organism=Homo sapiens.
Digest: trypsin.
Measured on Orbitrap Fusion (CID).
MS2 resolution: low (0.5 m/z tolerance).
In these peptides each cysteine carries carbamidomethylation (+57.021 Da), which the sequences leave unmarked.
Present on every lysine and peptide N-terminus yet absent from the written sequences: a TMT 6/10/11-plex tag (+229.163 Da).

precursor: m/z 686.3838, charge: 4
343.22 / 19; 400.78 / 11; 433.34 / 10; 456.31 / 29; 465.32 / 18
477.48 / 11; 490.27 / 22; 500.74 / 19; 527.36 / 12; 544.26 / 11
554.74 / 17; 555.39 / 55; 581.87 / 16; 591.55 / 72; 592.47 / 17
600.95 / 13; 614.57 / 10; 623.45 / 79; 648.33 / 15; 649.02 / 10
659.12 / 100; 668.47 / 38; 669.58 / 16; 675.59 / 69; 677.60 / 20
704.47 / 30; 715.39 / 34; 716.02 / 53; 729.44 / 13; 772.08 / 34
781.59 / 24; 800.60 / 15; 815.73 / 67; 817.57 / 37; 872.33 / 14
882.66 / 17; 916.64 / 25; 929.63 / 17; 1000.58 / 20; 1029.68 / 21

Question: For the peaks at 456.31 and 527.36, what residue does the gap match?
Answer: For a gap of 71.05, the match is alanine (A), with residue mass 71.04.

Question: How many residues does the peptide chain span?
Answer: Residue count: 24.

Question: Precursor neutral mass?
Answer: Mass (neutral) 2741.506 Da, computed as (m/z − 1.00728) × 4.

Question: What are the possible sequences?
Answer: {"LLASDAEALSLLAHNPFAGRPPPR": 0.99}

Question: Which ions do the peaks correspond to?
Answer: b1 (343.22), b2 (456.31), y13+++ (477.48), b3 (527.36), y15+++ (544.26), y16+++ (581.87), y11++ (623.45), y12++ (659.12), y13++ (715.39), b5 (729.44), y14++ (772.08), b6 (800.60), y15++ (815.73), y16++ (872.33), b7 (929.63), b8 (1000.58)